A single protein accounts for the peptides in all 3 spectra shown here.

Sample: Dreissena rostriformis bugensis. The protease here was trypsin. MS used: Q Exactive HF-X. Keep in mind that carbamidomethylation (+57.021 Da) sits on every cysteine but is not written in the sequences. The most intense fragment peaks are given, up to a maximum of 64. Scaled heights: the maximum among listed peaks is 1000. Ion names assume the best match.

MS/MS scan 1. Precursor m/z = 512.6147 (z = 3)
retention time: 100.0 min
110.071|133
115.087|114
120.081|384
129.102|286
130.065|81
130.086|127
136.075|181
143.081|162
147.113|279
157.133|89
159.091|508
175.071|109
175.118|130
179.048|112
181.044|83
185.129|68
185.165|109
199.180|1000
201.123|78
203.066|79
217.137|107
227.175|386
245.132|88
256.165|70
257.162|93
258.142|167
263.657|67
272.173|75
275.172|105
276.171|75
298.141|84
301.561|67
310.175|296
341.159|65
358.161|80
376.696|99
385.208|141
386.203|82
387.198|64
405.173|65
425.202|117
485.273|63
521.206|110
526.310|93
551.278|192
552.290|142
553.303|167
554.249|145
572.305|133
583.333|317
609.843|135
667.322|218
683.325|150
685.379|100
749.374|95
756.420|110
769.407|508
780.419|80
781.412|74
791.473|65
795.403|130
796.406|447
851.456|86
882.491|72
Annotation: 147.113 is y1+ +K; 310.175 is y2+ +Y; 425.202 is y3+ +D; 554.249 is y4+ +E; 667.322 is y5+ +L; 780.419 is y6+ +L; 851.456 is y7+ +A; 485.273 is b4+; 572.305 is b5+ +S; 685.379 is b6+ +I; 756.420 is b7+ +A; 129.102 is y1-H2O+; 130.086 is y1-NH3+; 136.075 is imm(Y)
Likeliest peptide: KLQDSIALLEDYK
Match confidence: near certain, 99%

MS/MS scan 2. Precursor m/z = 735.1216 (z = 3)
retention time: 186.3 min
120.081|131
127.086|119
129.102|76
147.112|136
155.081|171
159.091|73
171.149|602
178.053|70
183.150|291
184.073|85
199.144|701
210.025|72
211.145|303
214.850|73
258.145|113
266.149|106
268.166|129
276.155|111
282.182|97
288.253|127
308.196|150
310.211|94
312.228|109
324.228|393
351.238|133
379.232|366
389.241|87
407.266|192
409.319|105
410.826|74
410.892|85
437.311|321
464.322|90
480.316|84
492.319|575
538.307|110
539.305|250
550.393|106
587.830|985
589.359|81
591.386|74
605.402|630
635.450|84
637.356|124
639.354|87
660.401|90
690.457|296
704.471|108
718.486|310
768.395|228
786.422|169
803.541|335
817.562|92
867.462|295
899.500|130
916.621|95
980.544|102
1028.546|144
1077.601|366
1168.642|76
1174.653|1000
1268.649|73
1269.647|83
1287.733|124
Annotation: 147.112 is y1+ +K; 276.155 is y2+ +E; 389.241 is y3+ +L; 637.356 is y5+ +TF; 768.395 is y6+ +M; 867.462 is y7+ +V; 980.544 is y8+ +I; 1077.601 is y9+ +P; 539.305 is y9++; 1174.653 is y10+ +P; 587.830 is y10++; 1287.733 is y11+ +I; 199.144 is b2+ +VV; 312.228 is b3+ +L; 480.316 is b5+ +PA; 690.457 is b7+ +PI; 803.541 is b8+ +L; 916.621 is b9+ +I; 129.102 is y1-H2O+; 258.145 is y2-H2O+; 171.149 is a2+; 183.150 is internal-LP-CO; 211.145 is internal-LP; 266.149 is internal-PAP; 282.182 is internal-LPA; 308.196 is internal-IPP; 310.211 is internal-VLP; 324.228 is internal-PIL; 379.232 is internal-LPAP; 407.266 is internal-PPIV; 437.311 is internal-PILI; 492.319 is internal-PAPIL; 538.307 is internal-PPIVM; 550.393 is internal-PILII; 605.402 is internal-PAPILI; 639.354 is internal-PPIVMT; 120.081 is imm(F)
Likeliest peptide: VVLPAPILIIPPIVMTFLEK
Match confidence: near certain, 99%

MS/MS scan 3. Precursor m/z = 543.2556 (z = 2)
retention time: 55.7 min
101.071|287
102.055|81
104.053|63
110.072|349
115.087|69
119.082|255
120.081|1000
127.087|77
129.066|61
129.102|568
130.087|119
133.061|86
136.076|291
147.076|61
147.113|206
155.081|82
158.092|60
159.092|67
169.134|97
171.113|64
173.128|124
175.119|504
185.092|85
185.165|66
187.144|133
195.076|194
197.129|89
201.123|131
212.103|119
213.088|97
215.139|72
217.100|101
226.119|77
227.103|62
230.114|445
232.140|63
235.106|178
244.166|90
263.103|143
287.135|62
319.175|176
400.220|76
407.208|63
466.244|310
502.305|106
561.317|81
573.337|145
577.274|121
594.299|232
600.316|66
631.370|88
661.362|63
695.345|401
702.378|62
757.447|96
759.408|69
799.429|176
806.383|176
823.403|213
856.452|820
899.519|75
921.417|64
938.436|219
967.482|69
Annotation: 175.119 is y1+ +R; 232.140 is y2+ +G; 319.175 is y3+ +S; 466.244 is y4+ +F; 594.299 is y5+ +Q; 695.345 is y6+ +T; 823.403 is y7+ +Q; 938.436 is y8+ +D; 263.103 is b2+ +FD; 158.092 is y1-NH3+; 577.274 is y5-NH3+; 806.383 is y7-NH3+; 921.417 is y8-NH3+; 235.106 is a2+; 101.071 is imm(Q); 120.081 is imm(F)
Likeliest peptide: FDQTQFSGR
Match confidence: near certain, 99%

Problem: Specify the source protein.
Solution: Sidoreflexin (DPMN_164684, A0A9D4IVV3, Dreissena polymorpha).

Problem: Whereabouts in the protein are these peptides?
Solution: FDQTQFSGR (13-21), KLQDSIALLEDYK (40-52), VVLPAPILIIPPIVMTFLEK (238-257).

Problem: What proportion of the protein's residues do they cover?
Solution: 42 of the 321 residues, or 13%.